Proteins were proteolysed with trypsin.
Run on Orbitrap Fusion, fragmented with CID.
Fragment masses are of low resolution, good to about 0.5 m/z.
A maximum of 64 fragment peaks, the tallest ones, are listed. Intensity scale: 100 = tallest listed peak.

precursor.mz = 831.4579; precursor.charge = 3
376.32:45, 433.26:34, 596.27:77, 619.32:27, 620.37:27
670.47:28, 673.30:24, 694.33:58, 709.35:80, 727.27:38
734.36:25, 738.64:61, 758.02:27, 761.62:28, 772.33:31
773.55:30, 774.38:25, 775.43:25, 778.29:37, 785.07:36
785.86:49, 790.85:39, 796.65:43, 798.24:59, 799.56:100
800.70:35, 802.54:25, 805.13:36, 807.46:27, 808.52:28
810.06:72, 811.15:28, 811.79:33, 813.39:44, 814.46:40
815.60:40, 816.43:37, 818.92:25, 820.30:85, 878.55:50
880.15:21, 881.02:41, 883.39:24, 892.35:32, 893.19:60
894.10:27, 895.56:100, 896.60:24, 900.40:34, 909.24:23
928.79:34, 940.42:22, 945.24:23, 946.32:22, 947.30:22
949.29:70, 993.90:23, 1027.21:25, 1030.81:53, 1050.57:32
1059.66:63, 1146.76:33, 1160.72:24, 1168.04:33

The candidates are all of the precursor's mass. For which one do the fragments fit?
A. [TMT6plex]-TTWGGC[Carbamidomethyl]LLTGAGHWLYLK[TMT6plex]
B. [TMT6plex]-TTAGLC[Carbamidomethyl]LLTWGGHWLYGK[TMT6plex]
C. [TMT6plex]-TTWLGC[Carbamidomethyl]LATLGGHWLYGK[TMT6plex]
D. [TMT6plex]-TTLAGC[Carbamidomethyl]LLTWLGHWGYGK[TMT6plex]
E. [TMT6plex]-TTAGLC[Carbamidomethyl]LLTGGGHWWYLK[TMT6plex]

The answer is B, [TMT6plex]-TTAGLC[Carbamidomethyl]LLTWGGHWLYGK[TMT6plex].

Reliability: near certain, 99%
Annotated peaks: 376.32 -> y_1, 433.26 -> y_2, 596.27 -> y_3, 673.30 -> b_5, 709.35 -> y_4, 799.56 -> b_13^2, 883.39 -> b_14-H2O^2, 892.35 -> b_14^2, 895.56 -> y_5, 896.60 -> y_5+i, 949.29 -> b_15^2, 1059.66 -> b_8, 1146.76 -> y_8, 1160.72 -> b_9